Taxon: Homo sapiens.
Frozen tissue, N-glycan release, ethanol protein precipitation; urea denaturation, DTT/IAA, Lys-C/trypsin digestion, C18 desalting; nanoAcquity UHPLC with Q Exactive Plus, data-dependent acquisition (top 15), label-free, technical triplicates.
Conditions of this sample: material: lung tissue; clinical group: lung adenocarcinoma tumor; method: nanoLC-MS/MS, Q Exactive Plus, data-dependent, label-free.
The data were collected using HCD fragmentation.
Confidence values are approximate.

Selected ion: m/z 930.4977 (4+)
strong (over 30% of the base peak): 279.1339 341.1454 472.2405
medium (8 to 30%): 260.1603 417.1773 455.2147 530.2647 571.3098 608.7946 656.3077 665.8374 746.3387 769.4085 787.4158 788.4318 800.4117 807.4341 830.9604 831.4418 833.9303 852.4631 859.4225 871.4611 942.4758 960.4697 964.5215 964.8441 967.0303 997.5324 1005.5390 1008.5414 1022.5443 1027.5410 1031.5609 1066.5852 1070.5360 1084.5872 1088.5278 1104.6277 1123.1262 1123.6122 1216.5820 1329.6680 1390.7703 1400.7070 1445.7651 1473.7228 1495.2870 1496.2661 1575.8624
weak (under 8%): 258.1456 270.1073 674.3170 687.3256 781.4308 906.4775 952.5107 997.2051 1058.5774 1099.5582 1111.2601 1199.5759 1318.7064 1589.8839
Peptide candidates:
- ASVPDGFLSELTQQLAQATGKPPQYIAVHVVPDQL picked at isotope +1, probability 0.90
Chemical formula: C168H265N43O52 | Share of listed intensity explained: 43% | Cleavages seen: 10 of 34 | Species: Homo sapiens | Neutral mass: 3717.962 Da (M+1 peak)
Annotated peaks: 258.1456 is b_3; 260.1603 is y_2; 270.1073 is internal PDG; 341.1454 is internal PDQ; 417.1773 is internal PDGF; 455.2147 is y_4-NH3; 472.2405 is y_4; 530.2647 is internal PDGFL; 571.3098 is y_5; 656.3077 is b_7-H2O; 674.3170 is b_7; 788.4318 is y_14++; 807.4341 is y_7; 967.0303 is y_18++; 1022.5443 is y_19-NH3++; 1066.5852 is y_20++; 1123.1262 is y_21++; 1473.7228 is b_14; 1575.8624 is y_14